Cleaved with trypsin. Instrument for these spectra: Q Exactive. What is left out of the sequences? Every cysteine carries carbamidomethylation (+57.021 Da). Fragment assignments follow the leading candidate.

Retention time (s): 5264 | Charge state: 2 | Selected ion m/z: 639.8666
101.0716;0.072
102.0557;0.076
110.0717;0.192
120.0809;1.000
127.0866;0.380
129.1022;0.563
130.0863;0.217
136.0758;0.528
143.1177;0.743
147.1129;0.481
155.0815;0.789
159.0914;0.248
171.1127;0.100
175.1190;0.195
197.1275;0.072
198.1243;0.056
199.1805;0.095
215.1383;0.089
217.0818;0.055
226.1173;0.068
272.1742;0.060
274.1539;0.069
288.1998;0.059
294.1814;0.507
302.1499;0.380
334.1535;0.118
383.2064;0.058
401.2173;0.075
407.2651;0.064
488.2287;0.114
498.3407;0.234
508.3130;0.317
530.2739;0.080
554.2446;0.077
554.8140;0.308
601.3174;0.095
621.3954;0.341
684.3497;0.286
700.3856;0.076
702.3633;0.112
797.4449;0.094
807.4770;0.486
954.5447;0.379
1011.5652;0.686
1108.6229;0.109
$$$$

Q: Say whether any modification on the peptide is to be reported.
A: No.

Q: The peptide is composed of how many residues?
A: Residue count: 11.

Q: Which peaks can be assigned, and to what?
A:
- 147.1129: y1
- 294.1814: y2
- 407.2651: y3
- 508.3130: y4
- 621.3954: y5
- 807.4770: y6
- 954.5447: y7
- 1011.5652: y8
- 1108.6229: y9
- 554.8140: y9²⁺
- 171.1127: b2
- 129.1022: y1-H2O
- 130.0863: y1-NH3
- 143.1177: a2
- 127.0866: internal PG-CO
- 155.0815: internal PG
- 197.1275: internal LT-H2O
- 215.1383: internal LT
- 302.1499: internal PGF
- 334.1535: internal FW
- 383.2064: internal WLT-H2O
- 401.2173: internal WLT
- 488.2287: internal PGFW
- 601.3174: internal PGFWL
- 702.3633: internal PGFWLT
- 120.0809: imm(F)
- 159.0914: imm(W)

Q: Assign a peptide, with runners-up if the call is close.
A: GIPGFWLTIFK (confidence 99%)

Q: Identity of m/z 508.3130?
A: m/z 508.3130 corresponds to y4, i.e. the last 4 residues (TIFK), charge 1+.